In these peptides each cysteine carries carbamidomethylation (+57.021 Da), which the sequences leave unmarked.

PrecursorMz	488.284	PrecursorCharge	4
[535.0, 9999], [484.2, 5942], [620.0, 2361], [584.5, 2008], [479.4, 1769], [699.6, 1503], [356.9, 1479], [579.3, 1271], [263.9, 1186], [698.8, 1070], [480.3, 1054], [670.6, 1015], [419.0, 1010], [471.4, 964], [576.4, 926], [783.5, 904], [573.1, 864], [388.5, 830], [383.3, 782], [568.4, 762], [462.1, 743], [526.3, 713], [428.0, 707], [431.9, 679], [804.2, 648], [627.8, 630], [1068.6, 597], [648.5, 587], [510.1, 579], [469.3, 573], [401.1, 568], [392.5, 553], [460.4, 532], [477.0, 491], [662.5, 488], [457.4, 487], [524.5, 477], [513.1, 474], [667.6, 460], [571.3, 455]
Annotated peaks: 1068.6 (y10); 535.0 (y10^2); 584.5 (y11^2); 620.0 (y12^2); 670.6 (y13^2); 698.8 (y14^2); 804.2 (y16^2); 579.3 (y17^3); 783.5 (b8); 392.5 (b8^2); 568.4 (y6-18); 356.9 (b7^2 or y10^3); 484.2 (prec-18^4)
Putative peptide: SKKPIGTAVPQRTSPTGPK
How sure: strong
Theoretical neutral mass: 1949.1058 Da; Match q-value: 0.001; Species: Pogona vitticeps; Residues whose order the peaks leave open: S1-K2, P4-I5, P10-K19

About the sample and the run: The sample was obtained from Pogona vitticeps. The study profiles transcriptome and proteome changes across the hibernation season in a reptile, the central bearded dragon. Brain, heart and skeletal muscle were taken from three male animals per time point; proteomics compared late hibernation with 2 months post-arousal using label-free quantification. Peptides were generated by digestion with trypsin. Instrument of acquisition: Orbitrap Fusion Lumos. Expect fragment mass errors of up to 0.5 m/z.